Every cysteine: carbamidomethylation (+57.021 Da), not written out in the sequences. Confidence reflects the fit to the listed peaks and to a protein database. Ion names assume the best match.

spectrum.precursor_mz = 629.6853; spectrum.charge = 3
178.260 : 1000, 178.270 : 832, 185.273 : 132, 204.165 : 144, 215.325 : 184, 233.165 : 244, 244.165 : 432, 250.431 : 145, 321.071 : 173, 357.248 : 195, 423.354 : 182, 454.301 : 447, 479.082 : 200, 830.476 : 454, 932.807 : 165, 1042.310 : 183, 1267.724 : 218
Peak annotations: 830.48 [y7] | 454.30 [y4] | 244.17 [y2] | 233.17 [a2] | 357.25 [y3]
Best match: LFEMVLGPAVYNVPLPK
Certainty: 90%
Other contenders: -
Formula: C91H143N19O22S | Monoisotopic mass: 1886.0376 Da | Mass error: -1.9 ppm | Share of listed intensity explained: 33% | Precursor neutral mass: 1886.034 Da | Order taken from the database: L1-V10, Y11-V13, P16-K17

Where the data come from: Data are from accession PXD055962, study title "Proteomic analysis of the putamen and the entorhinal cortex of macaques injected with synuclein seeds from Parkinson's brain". Baboons were injected in the striatum with small or large alpha-synuclein proteopathic seeds purified from Parkinson's disease brains to study prion-like spreading in primates. Proteomics of the putamen (local) and entorhinal cortex (distant) was performed to assess temporal and spatial responses to seed injection. Sample conditions: organism: Papio (baboon). Digest: trypsin. The fragmentation method was HCD, and the measurements were made on Orbitrap Fusion Lumos.